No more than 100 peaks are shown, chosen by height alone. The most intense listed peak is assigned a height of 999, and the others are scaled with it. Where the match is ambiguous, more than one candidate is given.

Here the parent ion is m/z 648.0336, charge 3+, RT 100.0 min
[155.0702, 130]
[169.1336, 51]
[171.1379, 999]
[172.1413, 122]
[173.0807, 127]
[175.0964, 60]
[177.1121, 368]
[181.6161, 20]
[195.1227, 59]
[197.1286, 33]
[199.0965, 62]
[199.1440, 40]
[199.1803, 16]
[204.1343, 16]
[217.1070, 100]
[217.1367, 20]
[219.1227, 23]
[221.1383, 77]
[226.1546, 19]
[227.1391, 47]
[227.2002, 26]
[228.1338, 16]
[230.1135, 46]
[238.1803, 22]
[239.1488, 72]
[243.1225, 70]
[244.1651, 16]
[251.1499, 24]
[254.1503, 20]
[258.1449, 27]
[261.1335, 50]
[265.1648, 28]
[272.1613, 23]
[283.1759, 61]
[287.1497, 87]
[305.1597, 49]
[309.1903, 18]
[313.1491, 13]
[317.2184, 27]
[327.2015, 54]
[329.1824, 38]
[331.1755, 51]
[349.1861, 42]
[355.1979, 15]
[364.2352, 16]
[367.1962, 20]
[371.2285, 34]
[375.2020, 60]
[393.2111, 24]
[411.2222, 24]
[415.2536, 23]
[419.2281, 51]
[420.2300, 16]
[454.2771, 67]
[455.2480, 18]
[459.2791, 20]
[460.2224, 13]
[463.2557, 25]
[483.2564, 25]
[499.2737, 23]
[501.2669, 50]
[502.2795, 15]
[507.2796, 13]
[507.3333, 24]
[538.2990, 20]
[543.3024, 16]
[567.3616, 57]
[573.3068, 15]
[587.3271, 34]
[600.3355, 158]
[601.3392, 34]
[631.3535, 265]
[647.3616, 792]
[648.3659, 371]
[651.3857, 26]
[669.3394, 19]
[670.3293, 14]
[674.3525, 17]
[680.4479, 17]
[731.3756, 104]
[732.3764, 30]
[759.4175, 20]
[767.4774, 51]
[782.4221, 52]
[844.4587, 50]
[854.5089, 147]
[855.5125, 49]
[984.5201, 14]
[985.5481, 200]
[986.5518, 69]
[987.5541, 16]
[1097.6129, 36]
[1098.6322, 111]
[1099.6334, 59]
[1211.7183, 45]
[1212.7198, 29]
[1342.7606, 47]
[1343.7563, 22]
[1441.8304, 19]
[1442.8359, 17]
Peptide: (+57.02)-LTTQVMLIMSSILHLGK
Posterior probability: 0.75
Next best: another sequence or form (0.25)
Fragment matches:
ion	m/z
y2+	204.1343
a2+	244.1651
b2-H2O+	254.1503
b2+	272.1613
y3+	317.2184
internal TQV	329.1824
b3-H2O+	355.1979
internal ILH	364.2352
y4+	454.2771
internal TQVM	460.2224
b4-H2O+	483.2564
b4+	501.2669
y5+	567.3616
b5+	600.3355
b5+ isotope	601.3392
y6+	680.4479
b6+	731.3756
b6+ isotope	732.3764
y7+	767.4774
b7+	844.4587
y8+	854.5089
y8+ isotope	855.5125
y9+	985.5481
y9+ isotope	986.5518
y9+ 2nd isotope	987.5541
y10+	1098.6322
y10+ isotope	1099.6334
y11+	1211.7183
y11+ isotope	1212.7198
y12+	1342.7606
y12+ isotope	1343.7563
y13+	1441.8304
y13+ isotope	1442.8359

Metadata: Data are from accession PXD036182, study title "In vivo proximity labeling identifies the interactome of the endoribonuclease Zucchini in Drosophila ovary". The analysed material came from Drosophila melanogaster. The sample: material: ovary; genotype: transgenic Zucchini-TurboID; treatment: bait: Zucchini-TurboID; extract: streptavidin-enriched biotinylated peptides. Enzyme used for proteolysis: trypsin. The mass spectrometer used was Orbitrap Eclipse, with HCD as the fragmentation method.